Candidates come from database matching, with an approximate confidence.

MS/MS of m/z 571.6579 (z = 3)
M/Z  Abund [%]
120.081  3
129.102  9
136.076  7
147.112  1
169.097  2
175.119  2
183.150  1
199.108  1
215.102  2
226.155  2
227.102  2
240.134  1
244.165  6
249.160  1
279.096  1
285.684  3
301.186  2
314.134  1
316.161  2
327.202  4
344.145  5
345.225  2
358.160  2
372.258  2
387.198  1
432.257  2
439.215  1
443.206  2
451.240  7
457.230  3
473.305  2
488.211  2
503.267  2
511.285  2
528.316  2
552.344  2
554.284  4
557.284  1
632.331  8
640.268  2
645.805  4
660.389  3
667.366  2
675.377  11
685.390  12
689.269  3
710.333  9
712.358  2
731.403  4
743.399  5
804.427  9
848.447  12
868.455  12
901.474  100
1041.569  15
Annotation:
- 147.112: y1 +K
- 244.165: y2 +P
- 301.186: y3 +G
- 528.316: y5 +NL
- 675.377: y6 +F
- 804.427: y7 +E
- 901.474: y8 +P
- 451.240: y8++
- 743.399: y13++
- 129.102: y1-H2O
- 226.155: y2-H2O
- 511.285: y5-NH3
- 554.284: b5-NH3
- 667.366: b6-NH3
- 199.108: internal-PE-CO
- 215.102: internal-VD
- 227.102: internal-PE
- 344.145: internal-VDE
- 358.160: internal-DEL
- 457.230: internal-VDEL
- 488.211: internal-PEFN
- 120.081: imm. F
Rank 1: KVVDELKPEFNLGPK (99%)
Mods: none; Molecular formula: C79H129N19O23; Precursor error: +0.6 ppm; Explained intensity: 59%; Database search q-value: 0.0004; Neutral mass: 1711.952 Da

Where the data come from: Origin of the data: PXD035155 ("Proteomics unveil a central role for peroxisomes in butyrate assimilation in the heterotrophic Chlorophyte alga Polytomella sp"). Sample origin: Polytomella sp. SAG 198.80. Digested with trypsin. The mass spectrometer was Q Exactive HF.